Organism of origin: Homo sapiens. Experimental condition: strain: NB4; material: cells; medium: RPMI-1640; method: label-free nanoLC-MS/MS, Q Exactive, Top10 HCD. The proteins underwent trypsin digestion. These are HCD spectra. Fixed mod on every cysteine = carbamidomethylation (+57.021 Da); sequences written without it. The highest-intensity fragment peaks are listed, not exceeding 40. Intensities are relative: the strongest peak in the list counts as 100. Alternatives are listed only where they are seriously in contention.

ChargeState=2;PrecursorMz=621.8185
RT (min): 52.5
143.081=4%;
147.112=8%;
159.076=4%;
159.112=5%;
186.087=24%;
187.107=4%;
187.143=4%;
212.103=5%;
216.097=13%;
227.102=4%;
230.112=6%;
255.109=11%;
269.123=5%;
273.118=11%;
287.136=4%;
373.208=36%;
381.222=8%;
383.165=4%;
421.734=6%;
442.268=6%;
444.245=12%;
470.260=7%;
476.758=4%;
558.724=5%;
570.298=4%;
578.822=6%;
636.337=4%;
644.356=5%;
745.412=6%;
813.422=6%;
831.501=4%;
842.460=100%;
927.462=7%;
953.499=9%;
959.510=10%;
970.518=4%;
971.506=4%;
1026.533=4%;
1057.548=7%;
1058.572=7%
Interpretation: [Carbamyl]-AASQPTSLAPEK
Match probability: 99%
Not ruled out: none close
Calculated monoisotopic mass: 1241.6252 Da
Precursor mass error: -2.2 ppm
Matched intensity: 74%
From protein: Membrane-bound acylglycerophosphatidylinositol O-acyltransferase MBOAT7 (MBOAT7, Q96N66)
Position in protein: 457-468
Organism: Homo sapiens
Neutral mass: 1241.622 Da
Order not fixed by the main ion series: A1-A2, S7-L8, P10-E11
Identified fragments:
842.460	y(8)
373.208	y(3)
186.087	b(2)
216.097	SQ internal
444.245	y(4)
255.109	b(3)-H2O
273.118	b(3)
953.499	y(9)-NH3
147.112	y(1)
470.260	PTSLA internal
1057.548	y(10)
745.412	y(7)
421.734	y(8)(2+)
644.356	y(6)
269.123	ASQ-H2O internal
287.136	ASQ internal
227.102	PE internal
383.165	b(4)-H2O
970.518	y(9)
476.758	y(9)-H2O(2+)
159.076	AS internal